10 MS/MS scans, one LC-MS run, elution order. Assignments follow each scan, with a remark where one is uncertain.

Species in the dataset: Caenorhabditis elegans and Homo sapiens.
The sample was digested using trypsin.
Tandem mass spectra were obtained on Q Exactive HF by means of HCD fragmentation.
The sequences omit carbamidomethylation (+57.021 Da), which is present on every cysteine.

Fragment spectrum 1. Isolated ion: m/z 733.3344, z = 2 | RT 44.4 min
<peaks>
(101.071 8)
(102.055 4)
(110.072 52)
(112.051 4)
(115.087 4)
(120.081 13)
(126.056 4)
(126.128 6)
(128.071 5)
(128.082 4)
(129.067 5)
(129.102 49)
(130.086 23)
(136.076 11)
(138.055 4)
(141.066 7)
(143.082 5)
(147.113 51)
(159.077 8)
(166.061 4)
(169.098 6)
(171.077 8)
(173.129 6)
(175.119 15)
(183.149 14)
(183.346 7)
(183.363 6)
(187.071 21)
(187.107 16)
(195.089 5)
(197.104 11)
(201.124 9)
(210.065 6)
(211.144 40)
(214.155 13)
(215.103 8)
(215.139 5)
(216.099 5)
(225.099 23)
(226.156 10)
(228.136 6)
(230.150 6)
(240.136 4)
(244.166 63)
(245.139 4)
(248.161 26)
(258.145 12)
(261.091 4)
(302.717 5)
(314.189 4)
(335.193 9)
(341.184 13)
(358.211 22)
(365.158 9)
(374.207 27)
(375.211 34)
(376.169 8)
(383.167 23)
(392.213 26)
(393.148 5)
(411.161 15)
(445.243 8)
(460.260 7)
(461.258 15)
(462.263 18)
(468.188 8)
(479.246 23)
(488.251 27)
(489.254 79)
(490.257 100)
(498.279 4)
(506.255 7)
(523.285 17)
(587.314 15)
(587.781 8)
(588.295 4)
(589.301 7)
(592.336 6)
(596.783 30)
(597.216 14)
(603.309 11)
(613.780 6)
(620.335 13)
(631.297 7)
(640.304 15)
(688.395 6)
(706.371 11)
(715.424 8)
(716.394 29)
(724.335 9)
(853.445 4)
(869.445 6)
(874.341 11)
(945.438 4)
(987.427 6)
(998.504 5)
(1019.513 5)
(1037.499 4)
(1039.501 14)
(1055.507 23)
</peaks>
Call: unassigned

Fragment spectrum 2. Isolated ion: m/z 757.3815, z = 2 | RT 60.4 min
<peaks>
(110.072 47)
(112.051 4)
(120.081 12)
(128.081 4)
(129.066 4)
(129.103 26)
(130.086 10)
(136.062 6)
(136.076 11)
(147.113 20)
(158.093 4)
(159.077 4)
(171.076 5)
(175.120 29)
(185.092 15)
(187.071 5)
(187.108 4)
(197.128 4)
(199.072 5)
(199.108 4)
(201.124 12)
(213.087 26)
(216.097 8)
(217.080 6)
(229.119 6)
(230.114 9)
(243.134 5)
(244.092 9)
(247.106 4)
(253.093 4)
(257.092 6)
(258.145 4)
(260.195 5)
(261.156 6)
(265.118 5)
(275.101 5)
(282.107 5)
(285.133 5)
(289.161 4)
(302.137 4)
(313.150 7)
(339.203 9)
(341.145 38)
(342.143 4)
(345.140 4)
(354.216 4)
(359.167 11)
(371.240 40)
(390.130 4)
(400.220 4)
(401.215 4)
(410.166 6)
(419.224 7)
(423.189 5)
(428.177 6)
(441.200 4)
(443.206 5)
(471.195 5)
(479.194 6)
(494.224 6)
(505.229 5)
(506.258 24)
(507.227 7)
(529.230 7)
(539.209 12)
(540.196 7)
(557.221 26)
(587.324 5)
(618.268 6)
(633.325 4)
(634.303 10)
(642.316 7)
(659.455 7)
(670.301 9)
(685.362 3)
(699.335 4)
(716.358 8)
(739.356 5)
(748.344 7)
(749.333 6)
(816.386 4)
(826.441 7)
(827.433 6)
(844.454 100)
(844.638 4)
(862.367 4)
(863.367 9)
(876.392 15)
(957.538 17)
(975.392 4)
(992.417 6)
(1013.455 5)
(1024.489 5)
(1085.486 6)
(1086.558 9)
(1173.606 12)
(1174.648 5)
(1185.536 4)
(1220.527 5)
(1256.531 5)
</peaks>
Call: PDQSEIPLQSGTNK
Est. probability: 99%
Other possibilities: nothing close
Formula: C63H104N18O25
Assigned peaks:
147.11  y(1)
261.16  y(2)
419.22  y(4)
506.26  y(5)
844.45  y(8)
957.54  y(9)
1173.61  y(11)
213.09  b(2)
341.15  b(3)
428.18  b(4)
557.22  b(5)
670.30  b(6)
129.10  y(1)-H2O
130.09  y(1)-NH3
401.22  y(4)-H2O
826.44  y(8)-H2O
827.43  y(8)-NH3
410.17  b(4)-H2O
539.21  b(5)-H2O
540.20  b(5)-NH3
749.33  b(7)-H2O
185.09  a(2)
313.15  a(3)
159.08  int GT
199.07  int SE-H2O
216.10  int QS
217.08  int SE
243.13  int EI
244.09  int DQ
339.20  int PLQ
345.14  int QSE

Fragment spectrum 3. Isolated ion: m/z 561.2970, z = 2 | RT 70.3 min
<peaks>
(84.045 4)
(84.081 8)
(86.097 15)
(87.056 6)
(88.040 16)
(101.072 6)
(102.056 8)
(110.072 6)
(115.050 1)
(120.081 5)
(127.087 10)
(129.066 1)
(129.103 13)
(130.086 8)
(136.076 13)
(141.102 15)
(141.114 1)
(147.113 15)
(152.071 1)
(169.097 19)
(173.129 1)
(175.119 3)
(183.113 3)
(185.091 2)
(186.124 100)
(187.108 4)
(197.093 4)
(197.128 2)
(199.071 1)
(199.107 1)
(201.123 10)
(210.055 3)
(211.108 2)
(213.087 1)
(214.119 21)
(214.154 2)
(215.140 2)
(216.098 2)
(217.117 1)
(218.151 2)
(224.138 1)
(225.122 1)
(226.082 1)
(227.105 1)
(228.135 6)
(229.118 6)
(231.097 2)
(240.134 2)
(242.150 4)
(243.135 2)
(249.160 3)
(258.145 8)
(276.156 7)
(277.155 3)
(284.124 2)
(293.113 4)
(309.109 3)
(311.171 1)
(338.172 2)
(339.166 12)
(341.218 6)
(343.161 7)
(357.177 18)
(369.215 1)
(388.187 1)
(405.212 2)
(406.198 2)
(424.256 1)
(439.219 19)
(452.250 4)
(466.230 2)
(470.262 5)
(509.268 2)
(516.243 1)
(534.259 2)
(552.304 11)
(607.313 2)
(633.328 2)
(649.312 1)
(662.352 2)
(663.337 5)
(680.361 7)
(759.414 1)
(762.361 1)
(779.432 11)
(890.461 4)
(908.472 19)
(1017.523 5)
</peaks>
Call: NVEVQLYEK
Est. probability: 99%
Other possibilities: nothing close
Formula: C50H80N12O17
Assigned peaks:
147.11  y(1)
276.16  y(2)
439.22  y(3)
552.30  y(4)
680.36  y(5)
779.43  y(6)
908.47  y(7)
214.12  b(2)
343.16  b(3)
129.10  y(1)-H2O
130.09  y(1)-NH3
258.15  y(2)-H2O
662.35  y(5)-H2O
663.34  y(5)-NH3
890.46  y(7)-H2O
197.09  b(2)-NH3
87.06  a(1)
186.12  a(2)
201.12  int VE-CO
211.11  int VE-H2O
214.15  int QL-CO
228.14  int VQ
229.12  int VE
242.15  int QL
249.16  int LY-CO
277.16  int LY
293.11  int YE
339.17  int EVQ-H2O
341.22  int VQL
357.18  int EVQ
388.19  int LYE-H2O
405.21  int QLY
406.20  int LYE
470.26  int EVQL
534.26  int QLYE
84.05  immonium E-H2O
84.08  immonium K-NH3
86.10  immonium L/I
101.07  immonium Q
102.06  immonium E
136.08  immonium Y

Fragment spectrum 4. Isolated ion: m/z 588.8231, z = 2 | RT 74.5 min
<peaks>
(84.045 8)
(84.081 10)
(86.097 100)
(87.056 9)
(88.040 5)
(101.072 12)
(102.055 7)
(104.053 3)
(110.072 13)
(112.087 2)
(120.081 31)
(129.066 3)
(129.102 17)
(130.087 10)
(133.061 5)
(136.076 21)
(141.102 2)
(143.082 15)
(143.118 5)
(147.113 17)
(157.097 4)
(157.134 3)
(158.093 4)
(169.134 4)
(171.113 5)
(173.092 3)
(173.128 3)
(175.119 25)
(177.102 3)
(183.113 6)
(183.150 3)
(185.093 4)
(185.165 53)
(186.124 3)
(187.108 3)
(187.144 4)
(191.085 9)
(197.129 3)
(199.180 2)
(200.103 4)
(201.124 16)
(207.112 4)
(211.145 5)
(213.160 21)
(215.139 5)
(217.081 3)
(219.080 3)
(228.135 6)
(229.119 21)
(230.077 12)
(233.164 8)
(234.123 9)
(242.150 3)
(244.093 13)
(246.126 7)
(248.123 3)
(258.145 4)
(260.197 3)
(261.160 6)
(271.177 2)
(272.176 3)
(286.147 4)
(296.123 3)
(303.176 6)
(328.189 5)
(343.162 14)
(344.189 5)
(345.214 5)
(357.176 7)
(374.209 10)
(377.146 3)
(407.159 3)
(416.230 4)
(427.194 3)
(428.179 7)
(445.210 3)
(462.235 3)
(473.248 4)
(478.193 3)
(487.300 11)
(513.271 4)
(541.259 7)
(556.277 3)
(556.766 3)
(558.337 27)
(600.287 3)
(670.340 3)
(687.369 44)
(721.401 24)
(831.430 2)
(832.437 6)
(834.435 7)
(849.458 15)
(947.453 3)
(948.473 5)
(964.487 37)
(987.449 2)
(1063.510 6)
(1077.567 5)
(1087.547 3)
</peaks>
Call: VLDQYALAQR
Est. probability: 99%
Other possibilities: nothing close
Formula: C52H85N15O16
Assigned peaks:
175.12  y(1)
303.18  y(2)
487.30  y(4)
558.34  y(5)
721.40  y(6)
849.46  y(7)
964.49  y(8)
1077.57  y(9)
213.16  b(2)
328.19  b(3)
158.09  y(1)-NH3
286.15  y(2)-NH3
832.44  y(7)-NH3
947.45  y(8)-NH3
185.17  a(2)
200.10  int AQ
201.12  int LD-CO
229.12  int LD
244.09  int DQ
357.18  int LDQ
407.16  int DQY
478.19  int DQYA
84.05  immonium Q-NH3
86.10  immonium L/I
88.04  immonium D
101.07  immonium Q
112.09  immonium R-NH3
136.08  immonium Y

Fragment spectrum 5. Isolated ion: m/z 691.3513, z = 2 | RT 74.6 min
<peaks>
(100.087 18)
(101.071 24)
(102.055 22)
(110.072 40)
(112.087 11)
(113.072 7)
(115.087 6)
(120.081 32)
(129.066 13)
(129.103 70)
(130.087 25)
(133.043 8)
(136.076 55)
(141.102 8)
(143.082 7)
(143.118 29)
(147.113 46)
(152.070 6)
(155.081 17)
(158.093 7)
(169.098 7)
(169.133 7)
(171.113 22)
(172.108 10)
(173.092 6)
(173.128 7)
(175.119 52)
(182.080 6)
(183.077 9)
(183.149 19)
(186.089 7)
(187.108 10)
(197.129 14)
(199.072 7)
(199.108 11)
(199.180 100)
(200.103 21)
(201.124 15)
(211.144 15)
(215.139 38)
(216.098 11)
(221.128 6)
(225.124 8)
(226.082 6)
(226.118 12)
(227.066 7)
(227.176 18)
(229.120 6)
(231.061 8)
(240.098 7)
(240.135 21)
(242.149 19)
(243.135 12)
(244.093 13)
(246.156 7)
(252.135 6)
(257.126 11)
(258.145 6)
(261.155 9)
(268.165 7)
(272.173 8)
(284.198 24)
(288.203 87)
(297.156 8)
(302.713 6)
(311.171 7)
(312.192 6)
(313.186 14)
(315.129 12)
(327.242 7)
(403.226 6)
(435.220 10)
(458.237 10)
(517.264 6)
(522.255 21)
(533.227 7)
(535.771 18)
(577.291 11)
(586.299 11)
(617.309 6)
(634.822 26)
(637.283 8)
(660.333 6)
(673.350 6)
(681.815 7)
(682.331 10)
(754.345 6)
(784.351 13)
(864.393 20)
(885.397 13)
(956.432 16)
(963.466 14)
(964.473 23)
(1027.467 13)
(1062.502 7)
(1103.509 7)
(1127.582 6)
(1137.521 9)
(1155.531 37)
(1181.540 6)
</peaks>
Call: LIGAAATFDSSSNK
Est. probability: 99%
Other possibilities: nothing close
Formula: C59H96N16O22
Assigned peaks:
147.11  y(1)
261.16  y(2)
435.22  y(4)
522.26  y(5)
637.28  y(6)
784.35  y(7)
885.40  y(8)
956.43  y(9)
1027.47  y(10)
1155.53  y(12)
227.18  b(2)
284.20  b(3)
129.10  y(1)-H2O
130.09  y(1)-NH3
1137.52  y(12)-H2O
199.18  a(2)
200.10  int GAA
242.15  int IGA
313.19  int IGAA
120.08  immonium F

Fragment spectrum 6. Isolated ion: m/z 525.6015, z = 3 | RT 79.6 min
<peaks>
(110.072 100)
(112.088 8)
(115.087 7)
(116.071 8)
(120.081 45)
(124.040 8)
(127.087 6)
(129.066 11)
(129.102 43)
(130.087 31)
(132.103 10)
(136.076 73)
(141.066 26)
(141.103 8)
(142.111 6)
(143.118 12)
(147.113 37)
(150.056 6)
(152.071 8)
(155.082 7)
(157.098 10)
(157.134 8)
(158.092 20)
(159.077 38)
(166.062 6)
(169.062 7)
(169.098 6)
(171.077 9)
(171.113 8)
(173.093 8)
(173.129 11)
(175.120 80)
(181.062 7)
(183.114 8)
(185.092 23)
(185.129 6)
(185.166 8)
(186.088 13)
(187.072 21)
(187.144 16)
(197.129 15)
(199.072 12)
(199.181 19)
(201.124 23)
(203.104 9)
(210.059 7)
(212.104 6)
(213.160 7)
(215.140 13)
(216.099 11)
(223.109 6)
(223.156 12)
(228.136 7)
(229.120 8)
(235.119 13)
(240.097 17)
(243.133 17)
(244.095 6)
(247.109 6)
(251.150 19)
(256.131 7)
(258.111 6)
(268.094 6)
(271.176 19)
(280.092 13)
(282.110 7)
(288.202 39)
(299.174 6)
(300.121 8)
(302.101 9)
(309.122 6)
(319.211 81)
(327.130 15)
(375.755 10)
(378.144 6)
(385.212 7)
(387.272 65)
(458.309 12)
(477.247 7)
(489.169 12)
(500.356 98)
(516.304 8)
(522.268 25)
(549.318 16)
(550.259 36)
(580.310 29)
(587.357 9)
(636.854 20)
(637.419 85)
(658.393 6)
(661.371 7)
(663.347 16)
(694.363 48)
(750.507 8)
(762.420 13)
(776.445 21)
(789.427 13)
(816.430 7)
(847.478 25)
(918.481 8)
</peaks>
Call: GEDLSREEAEAVLR isolated at M+1
Est. probability: 99%
Other possibilities: nothing close
Formula: C64H108N20O26
Assigned peaks:
175.12  y(1)
288.20  y(2)
387.27  y(3)
458.31  y(4)
587.36  y(5)
658.39  y(6)
580.31  y(10) 2+
636.85  y(11) 2+
694.36  y(12) 2+
187.07  b(2)
302.10  b(3)
158.09  y(1)-NH3
271.18  y(2)-NH3
385.21  y(7)-H2O 2+
169.06  b(2)-H2O
159.08  a(2)
112.09  immonium R-NH3

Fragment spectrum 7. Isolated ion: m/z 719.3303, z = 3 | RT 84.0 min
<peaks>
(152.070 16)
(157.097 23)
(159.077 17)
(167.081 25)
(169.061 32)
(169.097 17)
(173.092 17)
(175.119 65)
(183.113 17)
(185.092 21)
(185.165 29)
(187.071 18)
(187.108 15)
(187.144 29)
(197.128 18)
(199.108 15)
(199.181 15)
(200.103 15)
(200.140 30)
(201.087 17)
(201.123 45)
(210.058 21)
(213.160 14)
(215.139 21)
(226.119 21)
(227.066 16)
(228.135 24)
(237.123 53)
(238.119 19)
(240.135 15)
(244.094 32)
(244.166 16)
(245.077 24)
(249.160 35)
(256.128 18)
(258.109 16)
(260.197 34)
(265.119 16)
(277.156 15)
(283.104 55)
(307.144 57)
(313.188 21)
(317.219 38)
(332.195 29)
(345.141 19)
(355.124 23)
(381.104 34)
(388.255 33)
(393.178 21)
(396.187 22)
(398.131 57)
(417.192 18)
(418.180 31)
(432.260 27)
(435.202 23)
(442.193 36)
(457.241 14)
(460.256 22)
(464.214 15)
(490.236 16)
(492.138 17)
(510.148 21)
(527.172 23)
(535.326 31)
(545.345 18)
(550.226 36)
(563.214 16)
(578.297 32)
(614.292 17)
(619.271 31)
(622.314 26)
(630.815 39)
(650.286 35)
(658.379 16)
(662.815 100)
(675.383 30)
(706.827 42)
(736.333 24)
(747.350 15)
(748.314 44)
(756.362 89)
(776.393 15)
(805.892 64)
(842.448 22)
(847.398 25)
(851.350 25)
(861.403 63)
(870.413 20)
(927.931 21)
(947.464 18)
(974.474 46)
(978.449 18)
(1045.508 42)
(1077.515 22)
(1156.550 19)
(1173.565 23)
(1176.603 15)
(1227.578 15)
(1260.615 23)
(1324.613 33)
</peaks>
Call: EGNDEVVIREYDSVDQCK isolated at M+1
Est. probability: 99%
Other possibilities: nothing close
Formula: C88H139N25O36S
Assigned peaks:
307.14  y(2)
435.20  y(3)
550.23  y(4)
736.33  y(6)
851.35  y(7)
650.29  y(10) 2+
706.83  y(11) 2+
756.36  y(12) 2+
805.89  y(13) 2+
870.41  y(14) 2+
927.93  y(15) 2+
187.07  b(2)
417.19  y(3)-H2O
418.18  y(3)-NH3
747.35  y(12)-H2O 2+
861.40  y(14)-H2O 2+
169.06  b(2)-H2O
283.10  b(3)-H2O
398.13  b(4)-H2O
527.17  b(5)-H2O
159.08  a(2)

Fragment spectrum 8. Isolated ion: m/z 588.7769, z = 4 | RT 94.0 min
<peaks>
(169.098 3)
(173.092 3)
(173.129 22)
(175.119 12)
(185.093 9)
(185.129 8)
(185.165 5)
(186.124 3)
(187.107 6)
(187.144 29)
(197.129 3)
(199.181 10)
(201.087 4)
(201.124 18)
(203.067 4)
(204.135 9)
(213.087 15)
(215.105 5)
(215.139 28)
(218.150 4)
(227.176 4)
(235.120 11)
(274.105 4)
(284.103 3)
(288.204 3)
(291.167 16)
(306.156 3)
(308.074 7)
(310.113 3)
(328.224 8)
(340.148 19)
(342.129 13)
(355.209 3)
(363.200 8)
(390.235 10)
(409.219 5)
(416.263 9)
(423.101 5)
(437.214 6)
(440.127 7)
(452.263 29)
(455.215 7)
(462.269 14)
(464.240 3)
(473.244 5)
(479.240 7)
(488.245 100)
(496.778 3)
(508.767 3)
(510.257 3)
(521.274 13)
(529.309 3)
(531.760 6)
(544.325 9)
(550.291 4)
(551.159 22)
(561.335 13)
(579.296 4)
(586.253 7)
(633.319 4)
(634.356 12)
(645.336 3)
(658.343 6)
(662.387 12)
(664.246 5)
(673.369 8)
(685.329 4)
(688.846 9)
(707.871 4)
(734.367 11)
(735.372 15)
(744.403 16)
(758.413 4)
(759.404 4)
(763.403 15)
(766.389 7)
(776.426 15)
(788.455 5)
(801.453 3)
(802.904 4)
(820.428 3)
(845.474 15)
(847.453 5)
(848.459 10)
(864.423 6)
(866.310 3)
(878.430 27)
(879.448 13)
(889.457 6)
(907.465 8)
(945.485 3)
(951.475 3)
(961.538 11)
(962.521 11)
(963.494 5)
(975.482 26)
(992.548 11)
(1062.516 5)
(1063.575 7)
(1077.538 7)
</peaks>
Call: M(ox)CDQISDAVLDAHLAQDPHAK isolated at M+1
Est. probability: 90%
Other possibilities: nothing close
Formula: C97H155N29O35S2
Assigned peaks:
218.15  y(2)
355.21  y(3)
452.26  y(4)
766.39  y(7)
508.77  y(9) 2+
658.34  y(12) 2+
707.87  y(13) 2+
308.07  b(2)
423.10  b(3)
551.16  b(4)
664.25  b(5)
866.31  b(7)
201.12  y(2)-NH3

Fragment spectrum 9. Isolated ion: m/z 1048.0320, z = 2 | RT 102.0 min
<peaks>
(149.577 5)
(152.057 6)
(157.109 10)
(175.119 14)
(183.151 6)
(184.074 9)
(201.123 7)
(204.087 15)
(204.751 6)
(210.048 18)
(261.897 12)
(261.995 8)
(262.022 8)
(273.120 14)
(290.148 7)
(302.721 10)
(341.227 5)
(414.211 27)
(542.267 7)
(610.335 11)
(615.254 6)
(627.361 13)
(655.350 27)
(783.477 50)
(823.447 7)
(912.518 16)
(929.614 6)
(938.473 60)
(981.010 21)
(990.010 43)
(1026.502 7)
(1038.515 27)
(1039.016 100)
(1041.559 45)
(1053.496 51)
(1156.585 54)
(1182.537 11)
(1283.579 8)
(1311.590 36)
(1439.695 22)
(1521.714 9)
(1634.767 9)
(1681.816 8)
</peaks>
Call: RGAEQIPADDEEPIIGIRD isolated at M+1
Est. probability: 99%
Other possibilities: nothing close
Formula: C88H144N26O33
Assigned peaks:
290.15  y(2)
783.48  y(7)
912.52  y(8)
1041.56  y(9)
1156.59  y(10)
1439.70  y(13)
414.21  b(4)
542.27  b(5)
655.35  b(6)
823.45  b(8)
938.47  b(9)
1053.50  b(10)
1182.54  b(11)
1311.59  b(12)
1521.71  b(14)
981.01  b(18) 2+
273.12  y(2)-NH3
627.36  a(6)
1038.52  precursor-H2O 2+
1039.02  precursor-NH3 2+

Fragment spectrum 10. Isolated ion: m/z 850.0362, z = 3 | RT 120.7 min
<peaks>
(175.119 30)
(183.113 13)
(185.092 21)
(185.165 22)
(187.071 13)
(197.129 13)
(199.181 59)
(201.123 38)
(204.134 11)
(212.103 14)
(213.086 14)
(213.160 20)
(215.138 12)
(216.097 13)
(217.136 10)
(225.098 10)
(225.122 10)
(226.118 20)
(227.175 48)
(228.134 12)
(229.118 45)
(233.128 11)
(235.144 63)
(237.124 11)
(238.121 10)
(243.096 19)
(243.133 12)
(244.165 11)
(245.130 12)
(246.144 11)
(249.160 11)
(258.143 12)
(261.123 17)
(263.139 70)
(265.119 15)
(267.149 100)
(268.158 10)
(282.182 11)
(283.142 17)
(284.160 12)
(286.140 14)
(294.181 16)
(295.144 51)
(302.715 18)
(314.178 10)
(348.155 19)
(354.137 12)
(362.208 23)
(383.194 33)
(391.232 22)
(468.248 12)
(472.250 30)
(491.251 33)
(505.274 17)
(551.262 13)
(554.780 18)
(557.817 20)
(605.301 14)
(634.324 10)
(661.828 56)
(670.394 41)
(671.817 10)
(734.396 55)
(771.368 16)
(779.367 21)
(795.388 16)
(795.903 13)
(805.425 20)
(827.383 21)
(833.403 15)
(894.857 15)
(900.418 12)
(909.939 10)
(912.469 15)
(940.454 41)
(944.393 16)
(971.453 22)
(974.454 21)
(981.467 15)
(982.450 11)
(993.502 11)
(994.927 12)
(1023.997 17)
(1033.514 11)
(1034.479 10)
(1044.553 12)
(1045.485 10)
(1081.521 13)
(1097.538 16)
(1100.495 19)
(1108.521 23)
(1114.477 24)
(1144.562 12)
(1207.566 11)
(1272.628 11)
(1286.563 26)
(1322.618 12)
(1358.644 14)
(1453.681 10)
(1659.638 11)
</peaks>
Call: FFYTTVEDEEGEEAEHENPFK isolated at M+1
Est. probability: 99%
Other possibilities: nothing close
Formula: C114H155N25O42
Assigned peaks:
294.18  y(2)
391.23  y(3)
505.27  y(4)
634.32  y(5)
771.37  y(6)
900.42  y(7)
971.45  y(8)
1100.50  y(9)
1286.56  y(11)
894.86  y(15) 2+
944.39  y(16) 2+
994.93  y(17) 2+
295.14  b(2)
1114.48  b(9)-H2O
267.15  a(2)